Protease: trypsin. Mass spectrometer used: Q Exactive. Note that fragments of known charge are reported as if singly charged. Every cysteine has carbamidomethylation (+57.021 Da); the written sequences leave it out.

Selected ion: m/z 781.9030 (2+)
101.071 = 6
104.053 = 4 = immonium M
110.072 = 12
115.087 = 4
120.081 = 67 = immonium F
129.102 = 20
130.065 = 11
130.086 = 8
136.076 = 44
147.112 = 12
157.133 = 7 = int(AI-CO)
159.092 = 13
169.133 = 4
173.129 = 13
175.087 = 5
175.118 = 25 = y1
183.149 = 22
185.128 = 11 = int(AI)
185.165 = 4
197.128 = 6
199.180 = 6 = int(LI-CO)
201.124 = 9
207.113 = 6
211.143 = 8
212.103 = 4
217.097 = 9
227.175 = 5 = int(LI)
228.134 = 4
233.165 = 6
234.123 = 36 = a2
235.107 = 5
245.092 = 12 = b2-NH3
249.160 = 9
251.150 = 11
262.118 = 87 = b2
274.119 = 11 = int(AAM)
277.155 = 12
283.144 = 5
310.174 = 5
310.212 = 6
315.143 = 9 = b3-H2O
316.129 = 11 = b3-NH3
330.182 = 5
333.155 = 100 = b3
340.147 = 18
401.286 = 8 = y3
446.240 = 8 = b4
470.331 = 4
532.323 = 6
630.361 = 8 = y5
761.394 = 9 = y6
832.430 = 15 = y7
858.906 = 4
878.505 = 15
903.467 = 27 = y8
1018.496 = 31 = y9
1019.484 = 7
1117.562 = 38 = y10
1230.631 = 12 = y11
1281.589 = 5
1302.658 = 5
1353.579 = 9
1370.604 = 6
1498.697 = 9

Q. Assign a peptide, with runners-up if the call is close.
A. NFAIVDAAMNDLIR
Probability correct: 0.99

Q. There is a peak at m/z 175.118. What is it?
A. The ion at m/z 175.118 is y1, corresponding to the last residue (R), charge 1+.

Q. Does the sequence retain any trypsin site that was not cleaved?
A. No missed cleavages.

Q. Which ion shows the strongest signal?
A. For m/z 333.155, the assignment is b3: the first 3 residues (NFA), charge 1+.